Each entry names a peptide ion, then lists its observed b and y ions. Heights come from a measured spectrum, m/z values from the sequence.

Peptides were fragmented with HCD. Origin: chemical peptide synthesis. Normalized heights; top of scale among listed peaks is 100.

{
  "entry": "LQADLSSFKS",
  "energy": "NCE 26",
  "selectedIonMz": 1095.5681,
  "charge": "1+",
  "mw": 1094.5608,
  "ms2": {"234.145": [18, "y2"], "242.150": [31, "b2"], "313.187": [10, "b3"], "381.213": [10, "y3"], "428.214": [61, "b4"], "468.245": [50, "y4"], "541.298": [41, "b5"], "555.277": [100, "y5"], "628.330": [35, "b6"], "668.361": [89, "y6"], "715.362": [33, "b7"], "783.388": [32, "y7"], "854.425": [60, "y8"], "862.430": [62, "b8"], "982.484": [8, "y9"], "990.525": [55, "b9"]}
}

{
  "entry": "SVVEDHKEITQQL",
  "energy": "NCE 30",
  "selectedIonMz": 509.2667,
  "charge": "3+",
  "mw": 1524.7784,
  "ms2": {"132.102": [52, "y1"], "187.108": [100, "b2"], "260.160": [16, "y2"], "286.176": [12, "b3"], "388.219": [1, "y3"], "415.219": [2, "b4"], "462.725": [5, "b8++"], "489.267": [2, "y4"], "498.777": [3, "y8++"], "519.267": [5, "b9++"], "530.246": [2, "b5"], "556.291": [8, "y9++"], "569.791": [7, "b10++"], "620.812": [5, "y10++"], "633.820": [24, "b11++"], "667.305": [2, "b6"], "670.346": [38, "y11++"], "697.849": [10, "b12++"], "795.400": [2, "b7"], "859.488": [2, "y7"], "924.442": [4, "b8"], "1037.526": [5, "b9"]}
}

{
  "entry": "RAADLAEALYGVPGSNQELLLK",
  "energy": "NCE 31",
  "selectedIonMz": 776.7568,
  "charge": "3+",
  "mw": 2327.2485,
  "ms2": {"147.113": [6, "y1"], "260.197": [5, "y2"], "299.669": [2, "b6++"], "364.190": [9, "b7++"], "373.281": [3, "y3"], "399.709": [28, "b8++"], "414.210": [5, "b4"], "456.251": [16, "b9++"], "486.365": [2, "y4"], "527.294": [2, "b5"], "537.783": [8, "b10++"], "549.811": [64, "y10++"], "566.293": [6, "b11++"], "598.331": [5, "b6"], "599.346": [3, "y11++"], "615.408": [2, "y5"], "727.373": [17, "b7"], "743.466": [2, "y6"], "798.410": [39, "b8"], "857.509": [1, "y7"], "911.495": [47, "b9"], "944.541": [4, "y8"], "1001.563": [8, "y9"], "1074.558": [6, "b10"], "1098.615": [100, "y10"], "1131.579": [47, "b11"], "1197.684": [2, "y11"], "1230.648": [20, "b12"], "1254.705": [7, "y12"], "1417.769": [2, "y13"]}
}

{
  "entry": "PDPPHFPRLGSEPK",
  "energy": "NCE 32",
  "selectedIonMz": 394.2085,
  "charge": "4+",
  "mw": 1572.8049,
  "ms2": {"147.113": [54, "y1"], "213.087": [55, "b2"], "244.166": [100, "y2"], "272.629": [36, "b5++"], "310.140": [22, "b3"], "389.880": [12, "y10+++"], "393.727": [48, "y7++"], "401.209": [7, "b11+++"], "407.193": [19, "b4"], "422.231": [16, "y11+++"], "442.253": [46, "y8++"], "444.223": [13, "b12+++"], "454.582": [34, "y12+++"], "515.788": [49, "y9++"], "529.283": [15, "b9++"], "544.251": [18, "b5"], "584.317": [18, "y10++"], "601.309": [8, "b11++"], "632.844": [41, "y11++"], "883.500": [12, "y8"]}
}

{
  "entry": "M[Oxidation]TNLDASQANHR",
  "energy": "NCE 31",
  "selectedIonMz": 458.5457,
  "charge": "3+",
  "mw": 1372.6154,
  "ms2": {"175.119": [27, "y1"], "213.614": [3, "y3++"], "249.090": [27, "b2"], "249.133": [8, "y4++"], "312.178": [25, "y2"], "313.162": [6, "y5++"], "356.678": [33, "y6++"], "363.133": [6, "b3"], "392.196": [51, "y7++"], "426.221": [40, "y3"], "449.710": [55, "y8++"], "476.217": [6, "b4"], "497.258": [100, "y4"], "506.252": [33, "y9++"], "563.273": [30, "y10++"], "591.244": [16, "b5"], "613.797": [6, "y11++"], "625.316": [46, "y5"], "662.281": [5, "b6"], "712.349": [48, "y6"], "749.313": [2, "b7"], "783.386": [35, "y7"], "898.413": [49, "y8"], "1011.497": [6, "y9"]}
}

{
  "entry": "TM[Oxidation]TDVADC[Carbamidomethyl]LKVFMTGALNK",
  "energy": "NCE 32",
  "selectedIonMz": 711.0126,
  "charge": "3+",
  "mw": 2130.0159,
  "ms2": {"147.113": [22, "y1"], "249.090": [61, "b2"], "261.156": [37, "y2"], "350.138": [11, "b3"], "374.240": [14, "y3"], "465.165": [12, "b4"], "502.298": [16, "y5"], "554.813": [5, "y10++"], "564.233": [3, "b5"], "603.346": [20, "y6"], "691.370": [17, "y12++"], "734.387": [22, "y7"], "748.884": [5, "y13++"], "784.402": [35, "y14++"], "833.936": [28, "y15++"], "881.455": [47, "y8"], "891.450": [42, "y16++"], "941.974": [100, "y17++"], "980.523": [39, "y9"], "1108.618": [18, "y10"], "1496.760": [4, "y13"]}
}

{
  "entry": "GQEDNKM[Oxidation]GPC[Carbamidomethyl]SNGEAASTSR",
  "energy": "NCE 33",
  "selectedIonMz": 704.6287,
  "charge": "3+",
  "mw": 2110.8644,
  "ms2": {"186.087": [92, "b2"], "363.199": [15, "y3"], "450.231": [48, "y4"], "521.268": [55, "y5"], "592.305": [100, "y6"], "721.348": [28, "y7"], "778.369": [83, "y8"], "841.865": [41, "y16++"], "892.412": [41, "y9"], "963.899": [58, "y18++"], "979.444": [53, "y10"], "1139.475": [22, "y11"], "1293.549": [19, "y13"]}
}

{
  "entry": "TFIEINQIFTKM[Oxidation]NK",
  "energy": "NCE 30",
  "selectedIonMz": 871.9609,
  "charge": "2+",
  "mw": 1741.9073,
  "ms2": {"147.113": [6, "y1"], "249.123": [100, "b2"], "261.156": [18, "y2"], "362.207": [36, "b3"], "408.191": [24, "y3"], "491.250": [60, "b4"], "513.276": [2, "y8++"], "536.286": [15, "y4"], "570.298": [1, "y9++"], "604.334": [14, "b5"], "626.840": [10, "y10++"], "637.334": [24, "y5"], "691.361": [15, "y11++"], "718.377": [5, "b6"], "747.903": [32, "y12++"], "784.402": [41, "y6"], "821.437": [5, "y13++"], "846.436": [13, "b7"], "897.486": [21, "y7"], "959.520": [8, "b8"], "1025.545": [13, "y8"], "1106.588": [4, "b9"], "1139.588": [46, "y9"], "1252.672": [21, "y10"], "1381.714": [19, "y11"], "1494.798": [6, "y12"]}
}